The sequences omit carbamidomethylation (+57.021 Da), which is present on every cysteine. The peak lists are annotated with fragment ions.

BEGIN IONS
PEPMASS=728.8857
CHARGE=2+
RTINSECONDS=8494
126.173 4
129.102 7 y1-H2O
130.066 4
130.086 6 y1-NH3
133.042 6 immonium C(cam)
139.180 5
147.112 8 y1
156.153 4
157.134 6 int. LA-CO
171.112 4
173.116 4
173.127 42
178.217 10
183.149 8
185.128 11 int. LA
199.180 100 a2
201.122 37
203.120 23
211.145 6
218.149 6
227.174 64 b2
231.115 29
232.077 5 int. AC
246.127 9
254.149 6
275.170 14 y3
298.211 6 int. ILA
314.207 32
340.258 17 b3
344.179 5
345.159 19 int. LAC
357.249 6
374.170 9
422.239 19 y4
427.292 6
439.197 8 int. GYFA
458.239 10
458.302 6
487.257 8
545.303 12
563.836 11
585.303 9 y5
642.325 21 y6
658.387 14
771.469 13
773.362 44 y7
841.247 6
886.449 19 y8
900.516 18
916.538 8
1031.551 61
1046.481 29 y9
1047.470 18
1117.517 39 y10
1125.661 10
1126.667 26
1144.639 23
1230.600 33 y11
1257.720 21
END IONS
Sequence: LILACIMGYFAGK
Estimated confidence: near certain, 99%
Modified residues: only the fixed ones
Theoretical neutral mass: 1455.7618 Da
Intensity explained: 48%
Protein match: OCIA domain-containing protein 1 (OCIAD1, Q9NX40)
Precursor neutral mass: 1455.757 Da
Order taken from the database: A11-G12
Probable second peptide in the scan: TVLIMELINNVAK (2+, m/z 729.42): 201.122 is b2, 218.149 is y2, 314.207 is b3, 427.292 is b4, 545.303 is y5, 658.387 is y6, 771.469 is y7, 900.516 is y8, 1031.551 is y9, 1144.639 is y10, 1257.720 is y11

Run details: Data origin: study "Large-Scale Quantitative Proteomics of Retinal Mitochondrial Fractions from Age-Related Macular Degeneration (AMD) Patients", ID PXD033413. The sample material stems from Homo sapiens. Conditions of this sample: material: retinal pigment epithelium, organelle-enriched fraction; clinical group: early AMD (Minnesota Grading System stage 2). Cleavage enzyme: trypsin. The spectra were recorded on Orbitrap Fusion Lumos.